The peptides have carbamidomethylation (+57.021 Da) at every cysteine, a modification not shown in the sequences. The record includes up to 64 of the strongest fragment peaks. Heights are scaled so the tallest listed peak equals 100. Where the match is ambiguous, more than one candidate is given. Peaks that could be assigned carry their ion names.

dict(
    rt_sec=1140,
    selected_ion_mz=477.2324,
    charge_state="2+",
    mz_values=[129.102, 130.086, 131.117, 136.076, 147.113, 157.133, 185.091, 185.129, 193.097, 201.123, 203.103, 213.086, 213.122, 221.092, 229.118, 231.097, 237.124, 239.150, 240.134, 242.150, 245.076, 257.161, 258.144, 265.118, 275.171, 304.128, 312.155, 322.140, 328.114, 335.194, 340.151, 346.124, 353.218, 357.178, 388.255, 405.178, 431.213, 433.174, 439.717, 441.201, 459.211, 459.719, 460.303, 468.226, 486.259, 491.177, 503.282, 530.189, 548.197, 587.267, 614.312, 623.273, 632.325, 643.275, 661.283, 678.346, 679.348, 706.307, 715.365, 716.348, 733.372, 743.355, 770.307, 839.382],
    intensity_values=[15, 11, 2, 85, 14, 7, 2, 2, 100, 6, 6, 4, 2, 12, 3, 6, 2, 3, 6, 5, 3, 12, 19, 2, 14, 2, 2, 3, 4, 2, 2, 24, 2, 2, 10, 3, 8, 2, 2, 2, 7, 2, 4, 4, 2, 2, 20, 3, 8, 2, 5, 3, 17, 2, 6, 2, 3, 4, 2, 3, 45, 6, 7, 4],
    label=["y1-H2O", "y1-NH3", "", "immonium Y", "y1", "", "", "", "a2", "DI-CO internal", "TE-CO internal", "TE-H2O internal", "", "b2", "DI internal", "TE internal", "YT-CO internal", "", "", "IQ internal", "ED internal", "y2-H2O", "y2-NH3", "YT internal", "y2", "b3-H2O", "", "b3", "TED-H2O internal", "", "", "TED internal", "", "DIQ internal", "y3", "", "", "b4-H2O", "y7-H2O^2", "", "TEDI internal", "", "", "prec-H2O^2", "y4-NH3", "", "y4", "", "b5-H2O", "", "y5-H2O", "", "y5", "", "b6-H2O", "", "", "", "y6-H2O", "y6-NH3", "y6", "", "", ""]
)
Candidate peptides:
1) GYTEDIQK, almost certain
PTMs: none; Formula: C41H64N10O16; Calculated monoisotopic mass: 952.4502 Da; Error: +0.1 ppm; Explained intensity: 84%; Bonds covered: 6 of 7; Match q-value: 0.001; Precursor neutral mass: 952.450 Da; Order taken from the database: G1-Y2

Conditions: Enzymatic digestion was performed using trypsin. Precursors were fragmented using HCD; instrument: Q Exactive HF.